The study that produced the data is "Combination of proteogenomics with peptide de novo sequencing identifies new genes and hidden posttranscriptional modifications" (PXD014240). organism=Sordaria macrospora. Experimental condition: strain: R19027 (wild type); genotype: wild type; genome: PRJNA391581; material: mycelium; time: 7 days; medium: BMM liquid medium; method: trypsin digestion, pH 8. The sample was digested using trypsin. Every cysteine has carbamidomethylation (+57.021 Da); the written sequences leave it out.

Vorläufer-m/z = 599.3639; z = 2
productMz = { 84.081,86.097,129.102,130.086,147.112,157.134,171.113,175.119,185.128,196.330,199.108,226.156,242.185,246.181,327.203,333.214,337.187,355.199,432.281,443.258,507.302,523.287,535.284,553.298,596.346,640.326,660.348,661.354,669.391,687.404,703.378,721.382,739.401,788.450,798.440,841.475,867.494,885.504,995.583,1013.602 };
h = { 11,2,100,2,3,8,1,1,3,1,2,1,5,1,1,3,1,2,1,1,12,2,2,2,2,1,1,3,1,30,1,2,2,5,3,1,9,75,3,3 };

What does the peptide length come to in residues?
It has 12 residues.

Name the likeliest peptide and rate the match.
ALKPTPGTVSVK
ID confidence: 0.99

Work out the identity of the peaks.
84.08: Imm-K-NH3, 86.10: Imm-L/I, 129.10: y1-H2O, 130.09: y1-NH3, 147.11: y1, 157.13: a2, 171.11: internal PT-CO, 185.13: b2, 199.11: internal PT, 226.16: internal KP, 242.19: internal LK, 246.18: y2, 327.20: internal KPT, 333.21: y3, 355.20: internal PGTV, 432.28: y4, 443.26: y9++, 507.30: y10++, 553.30: internal PTPGTV, 669.39: y7-H2O, 687.40: y7, 788.45: y8, 867.49: y9-H2O, 885.50: y9, 995.58: y10-H2O, 1013.60: y10

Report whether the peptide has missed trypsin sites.
No missed cleavages.

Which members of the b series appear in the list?
b2.

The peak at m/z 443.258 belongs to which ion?
Peak m/z 443.258 -> y9++: the last 9 residues (PTPGTVSVK), charge 2+.